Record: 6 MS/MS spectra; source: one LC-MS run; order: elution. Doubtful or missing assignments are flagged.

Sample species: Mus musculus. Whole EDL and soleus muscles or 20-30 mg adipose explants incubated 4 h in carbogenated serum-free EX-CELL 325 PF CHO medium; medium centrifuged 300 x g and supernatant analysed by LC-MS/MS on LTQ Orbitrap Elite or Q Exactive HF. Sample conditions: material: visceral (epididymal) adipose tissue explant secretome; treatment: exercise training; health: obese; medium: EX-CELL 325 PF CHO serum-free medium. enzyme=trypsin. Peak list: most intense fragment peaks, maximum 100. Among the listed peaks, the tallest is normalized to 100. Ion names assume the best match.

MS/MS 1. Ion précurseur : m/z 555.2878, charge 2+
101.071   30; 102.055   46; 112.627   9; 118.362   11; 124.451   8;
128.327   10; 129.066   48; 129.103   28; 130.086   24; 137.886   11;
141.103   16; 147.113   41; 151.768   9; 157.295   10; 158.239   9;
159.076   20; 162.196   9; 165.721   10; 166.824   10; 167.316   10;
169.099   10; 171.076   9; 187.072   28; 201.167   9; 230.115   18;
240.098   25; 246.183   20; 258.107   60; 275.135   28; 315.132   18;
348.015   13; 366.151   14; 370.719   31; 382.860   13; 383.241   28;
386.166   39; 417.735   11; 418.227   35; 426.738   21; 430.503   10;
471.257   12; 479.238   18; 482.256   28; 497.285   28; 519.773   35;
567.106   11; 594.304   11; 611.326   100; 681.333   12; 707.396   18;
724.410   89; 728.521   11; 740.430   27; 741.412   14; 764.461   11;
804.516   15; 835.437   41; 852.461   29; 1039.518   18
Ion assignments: 147.113 is y1+ +K, 246.183 is y2+ +V, 383.241 is y3+ +H, 497.285 is y4+ +N, 611.326 is y5+ +N, 724.410 is y6+ +I, 852.461 is y7+ +Q, 426.738 is y7++, 519.773 is y9++ +GE, 129.066 is b2+ +AG, 258.107 is b3+ +E, 386.166 is b4+ +Q, 129.103 is y1-H2O+, 130.086 is y1-NH3+, 594.304 is y5-NH3+, 835.437 is y7-NH3+, 418.227 is y7-NH3++, 482.256 is y8-H2O++, 240.098 is b3-H2O+, 101.071 is a2+, 230.115 is a3+, 159.076 is internal-GE-CO, 187.072 is internal-GE, 315.132 is internal-GEQ, 366.151 is internal-NNH, 479.238 is internal-INNH, 102.055 is imm E
Putative peptide: AGEQINNHVK
Probability: 99%
Competing matches: none in contention
Share of listed intensity explained: 69% | Bonds covered: 9 of 9 | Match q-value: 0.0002 | Neutral mass: 1108.561 Da

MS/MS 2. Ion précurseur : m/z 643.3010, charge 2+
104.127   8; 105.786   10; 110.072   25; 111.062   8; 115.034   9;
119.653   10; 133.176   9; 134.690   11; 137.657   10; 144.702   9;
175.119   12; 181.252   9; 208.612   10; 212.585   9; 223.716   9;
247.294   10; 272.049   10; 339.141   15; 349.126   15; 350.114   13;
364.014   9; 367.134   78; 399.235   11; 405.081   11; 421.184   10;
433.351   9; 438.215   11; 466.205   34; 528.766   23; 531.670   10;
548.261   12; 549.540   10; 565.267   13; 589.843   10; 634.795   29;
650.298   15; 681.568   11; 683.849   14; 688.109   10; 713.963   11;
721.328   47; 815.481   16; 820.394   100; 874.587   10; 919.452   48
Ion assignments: 175.119 is y1+ +R, 650.298 is y6+, 721.328 is y7+ +A, 820.394 is y8+ +V, 919.452 is y9+ +V, 528.766 is y10++ +H, 367.134 is b3+ +DNH, 466.205 is b4+ +V, 565.267 is b5+ +V, 349.126 is b3-H2O+, 350.114 is b3-NH3+, 339.141 is a3+, 634.795 is precursor-NH3++, 110.072 is imm H
Putative peptide: DNHVVAAGSMER
Probability: 99%
Competing matches: none in contention
Share of listed intensity explained: 60% | Bonds covered: 6 of 11 | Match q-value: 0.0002 | From protein: Nicotinate-nucleotide pyrophosphorylase [carboxylating] (Qprt, Q91X91) | Protein's organism: Mus musculus | Neutral mass: 1284.587 Da

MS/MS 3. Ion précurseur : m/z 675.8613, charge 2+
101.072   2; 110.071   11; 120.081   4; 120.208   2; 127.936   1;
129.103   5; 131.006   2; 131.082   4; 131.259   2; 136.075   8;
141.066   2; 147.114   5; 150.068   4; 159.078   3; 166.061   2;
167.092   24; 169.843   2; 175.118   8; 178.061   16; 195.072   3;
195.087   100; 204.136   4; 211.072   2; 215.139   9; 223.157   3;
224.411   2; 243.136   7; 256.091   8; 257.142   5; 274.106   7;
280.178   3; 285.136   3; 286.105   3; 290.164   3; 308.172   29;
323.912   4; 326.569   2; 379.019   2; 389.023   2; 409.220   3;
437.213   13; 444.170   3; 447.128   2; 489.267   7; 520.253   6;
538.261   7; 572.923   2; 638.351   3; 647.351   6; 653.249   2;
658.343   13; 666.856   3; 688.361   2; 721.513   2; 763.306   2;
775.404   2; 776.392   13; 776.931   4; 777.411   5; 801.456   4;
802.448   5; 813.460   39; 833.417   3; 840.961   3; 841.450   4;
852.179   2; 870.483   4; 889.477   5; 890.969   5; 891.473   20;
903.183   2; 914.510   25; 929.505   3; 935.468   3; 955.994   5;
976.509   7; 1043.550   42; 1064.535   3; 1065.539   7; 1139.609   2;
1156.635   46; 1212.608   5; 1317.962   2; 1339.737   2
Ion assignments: 175.118 is y1+ +R, 813.460 is y6+, 914.510 is y7+ +T, 1043.550 is y8+ +E, 1156.635 is y9+ +L, 647.351 is y10++ +H, 195.087 is b2+ +GH, 308.172 is b3+ +L, 437.213 is b4+ +E, 538.261 is b5+ +T, 1139.609 is y9-NH3+, 638.351 is y10-H2O++, 290.164 is b3-H2O+, 520.253 is b5-H2O+, 167.092 is a2+, 280.178 is a3+, 409.220 is a4+, 666.856 is precursor-H2O++, 110.071 is imm H
Putative peptide: GHLETPIWIER
Probability: 99%
Competing matches: none in contention
Share of listed intensity explained: 57% | Bonds covered: 6 of 10 | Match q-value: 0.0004 | From protein: Neutral alpha-glucosidase AB (Ganab, Q8BHN3) | Protein's organism: Mus musculus | Neutral mass: 1349.708 Da

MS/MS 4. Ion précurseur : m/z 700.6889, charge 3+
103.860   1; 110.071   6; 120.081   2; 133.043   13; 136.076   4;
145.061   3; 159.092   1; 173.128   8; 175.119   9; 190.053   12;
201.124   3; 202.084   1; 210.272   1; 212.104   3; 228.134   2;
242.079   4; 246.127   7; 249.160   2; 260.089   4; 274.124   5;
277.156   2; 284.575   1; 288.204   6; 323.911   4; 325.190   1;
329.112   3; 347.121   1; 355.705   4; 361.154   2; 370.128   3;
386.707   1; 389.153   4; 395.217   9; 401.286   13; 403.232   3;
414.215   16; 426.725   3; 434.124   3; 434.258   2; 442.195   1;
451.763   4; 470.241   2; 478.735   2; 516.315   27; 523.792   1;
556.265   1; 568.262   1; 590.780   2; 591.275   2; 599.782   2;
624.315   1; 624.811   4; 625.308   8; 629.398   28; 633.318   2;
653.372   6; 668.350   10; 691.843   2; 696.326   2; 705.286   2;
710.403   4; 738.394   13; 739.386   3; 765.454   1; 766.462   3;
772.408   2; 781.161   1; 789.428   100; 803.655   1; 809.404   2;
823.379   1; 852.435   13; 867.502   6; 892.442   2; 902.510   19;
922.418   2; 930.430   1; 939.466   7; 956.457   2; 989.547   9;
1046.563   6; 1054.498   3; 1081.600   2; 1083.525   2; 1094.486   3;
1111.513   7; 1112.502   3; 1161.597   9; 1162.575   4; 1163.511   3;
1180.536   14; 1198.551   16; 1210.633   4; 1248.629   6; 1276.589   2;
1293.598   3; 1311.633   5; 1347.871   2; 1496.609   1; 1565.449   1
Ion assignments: 738.394 is y6+, 1083.525 is y9+ +VDM, 1198.551 is y10+ +D, 599.782 is y10++, 1311.633 is y11+ +I, 691.843 is y12++ +A, 789.428 is b7+, 395.217 is b7++, 902.510 is b8+ +I, 451.763 is b8++, 1180.536 is y10-H2O+, 590.780 is y10-H2O++, 591.275 is y10-NH3++, 1293.598 is y11-H2O+, 772.408 is b7-NH3+, 386.707 is b7-NH3++, 120.081 is imm F
Putative peptide: RDFTVVAIDVDMAFFEPK
Probability: 80%
Competing matches: none in contention
Neutral mass: 2099.045 Da

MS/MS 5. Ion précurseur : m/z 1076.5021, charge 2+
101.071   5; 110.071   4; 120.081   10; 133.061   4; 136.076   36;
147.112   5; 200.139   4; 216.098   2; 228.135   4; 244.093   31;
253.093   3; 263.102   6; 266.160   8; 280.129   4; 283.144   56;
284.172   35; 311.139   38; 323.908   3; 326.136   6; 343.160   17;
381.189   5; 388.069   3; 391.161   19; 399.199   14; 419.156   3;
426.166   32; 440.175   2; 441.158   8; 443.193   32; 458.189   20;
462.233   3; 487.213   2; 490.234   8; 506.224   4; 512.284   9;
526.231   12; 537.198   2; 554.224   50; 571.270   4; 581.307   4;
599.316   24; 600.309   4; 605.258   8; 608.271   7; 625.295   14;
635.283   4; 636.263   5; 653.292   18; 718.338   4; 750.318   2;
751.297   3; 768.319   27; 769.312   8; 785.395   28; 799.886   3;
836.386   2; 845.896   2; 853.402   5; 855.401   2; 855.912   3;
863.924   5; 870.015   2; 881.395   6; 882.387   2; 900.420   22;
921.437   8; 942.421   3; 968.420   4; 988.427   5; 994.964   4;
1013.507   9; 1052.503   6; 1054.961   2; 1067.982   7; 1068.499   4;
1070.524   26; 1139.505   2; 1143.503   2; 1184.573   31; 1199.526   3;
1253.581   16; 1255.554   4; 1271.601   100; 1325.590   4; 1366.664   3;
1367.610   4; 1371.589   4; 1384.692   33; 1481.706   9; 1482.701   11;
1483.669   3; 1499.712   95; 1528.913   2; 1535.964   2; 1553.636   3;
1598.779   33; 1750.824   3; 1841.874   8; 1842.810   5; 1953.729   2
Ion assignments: 147.112 is y1+ +K, 284.172 is y2+ +H, 399.199 is y3+ +D, 512.284 is y4+ +L, 599.316 is y5+ +S, 785.395 is y6+ +W, 900.420 is y7+ +D, 1013.507 is y8+ +L, 1070.524 is y9+ +G, 1184.573 is y10+ +N, 1271.601 is y11+ +S, 1384.692 is y12+ +I, 1499.712 is y13+ +D, 1598.779 is y14+ +V, 799.886 is y14++, 863.924 is y15++ +Q, 1841.874 is y16+ +D, 921.437 is y16++, 994.964 is y17++ +F, 311.139 is b2+ +YF, 426.166 is b3+ +D, 554.224 is b4+ +Q, 653.292 is b5+ +V, 768.319 is b6+ +D, 881.395 is b7+ +I, 1139.505 is b10+ +SNG, 1367.610 is b12+ +LD, 266.160 is y2-H2O+, 381.189 is y3-H2O+, 581.307 is y5-H2O+, 1052.503 is y9-H2O+, 1253.581 is y11-H2O+, 1366.664 is y12-H2O+, 1481.706 is y13-H2O+, 1482.701 is y13-NH3+, 855.401 is y15-NH3++, 537.198 is b4-NH3+, 635.283 is b5-H2O+, 636.263 is b5-NH3+, 750.318 is b6-H2O+, 751.297 is b6-NH3+, 283.144 is a2+, 526.231 is a4+, 625.295 is a5+, 1067.982 is precursor-NH3++, 200.139 is internal-QV-CO, 216.098 is internal-DQ-CO, 228.135 is internal-QV, 244.093 is internal-DQ, 253.093 is internal-DH, 263.102 is internal-FD, 343.160 is internal-DQV, 391.161 is internal-FDQ, 458.189 is internal-DQVD, 101.071 is imm Q, 110.071 is imm H, 120.081 is imm F, 136.076 is imm Y
Putative peptide: YFDQVDISNGLDWSLDHK
Probability: 99%
Competing matches: none in contention
Share of listed intensity explained: 84% | Bonds covered: 17 of 17 | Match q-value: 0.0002 | From protein: Regucalcin (Rgn, Q64374) | Protein's organism: Mus musculus | Neutral mass: 2150.990 Da

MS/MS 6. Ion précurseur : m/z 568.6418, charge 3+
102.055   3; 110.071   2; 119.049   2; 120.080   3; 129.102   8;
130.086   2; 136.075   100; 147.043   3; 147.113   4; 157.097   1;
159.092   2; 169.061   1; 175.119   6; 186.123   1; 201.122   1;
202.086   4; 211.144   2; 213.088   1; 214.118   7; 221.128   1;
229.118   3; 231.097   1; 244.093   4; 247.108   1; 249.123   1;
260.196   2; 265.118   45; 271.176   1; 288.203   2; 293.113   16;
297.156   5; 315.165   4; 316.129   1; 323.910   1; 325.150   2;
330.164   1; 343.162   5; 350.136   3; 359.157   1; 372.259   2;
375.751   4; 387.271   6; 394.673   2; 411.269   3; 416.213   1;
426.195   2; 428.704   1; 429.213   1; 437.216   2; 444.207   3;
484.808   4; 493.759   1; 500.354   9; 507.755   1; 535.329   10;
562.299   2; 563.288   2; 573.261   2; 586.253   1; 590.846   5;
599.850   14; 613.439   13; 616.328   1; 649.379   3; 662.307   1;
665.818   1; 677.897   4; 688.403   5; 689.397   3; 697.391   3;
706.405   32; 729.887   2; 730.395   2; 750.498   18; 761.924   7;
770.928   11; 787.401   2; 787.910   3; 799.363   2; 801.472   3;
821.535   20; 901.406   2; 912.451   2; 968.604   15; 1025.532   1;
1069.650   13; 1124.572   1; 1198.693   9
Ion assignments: 175.119 is y1+ +R, 288.203 is y2+ +L, 387.271 is y3+ +V, 500.354 is y4+ +I, 613.439 is y5+ +L, 750.498 is y6+ +H, 375.751 is y6++, 821.535 is y7+ +A, 411.269 is y7++, 968.604 is y8+ +F, 484.808 is y8++, 1069.650 is y9+ +T, 535.329 is y9++, 1198.693 is y10+ +E, 599.850 is y10++, 649.379 is y11++ +V, 677.897 is y12++ +G, 706.405 is y13++ +G, 770.928 is y14++ +E, 293.113 is b2+ +YE, 350.136 is b3+ +G, 271.176 is y2-NH3+, 590.846 is y10-H2O++, 761.924 is y14-H2O++, 265.118 is a2+, 129.102 is internal-GV-CO, 157.097 is internal-GV, 201.122 is internal-VE-CO, 213.088 is internal-ET-H2O, 214.118 is internal-GGV, 221.128 is internal-TF-CO, 229.118 is internal-VE, 231.097 is internal-ET, 244.093 is internal-EGG, 249.123 is internal-TF, 330.164 is internal-VET, 343.162 is internal-EGGV, 102.055 is imm E, 110.071 is imm H, 120.080 is imm F, 136.075 is imm Y
Putative peptide: YEGGVETFAHLIVLR
Probability: 99%
Competing matches: none in contention
Share of listed intensity explained: 81% | Bonds covered: 14 of 14 | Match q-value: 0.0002 | From protein: Alpha-1-acid glycoprotein 1 (Orm1, Q60590) | Protein's organism: Mus musculus | Neutral mass: 1702.904 Da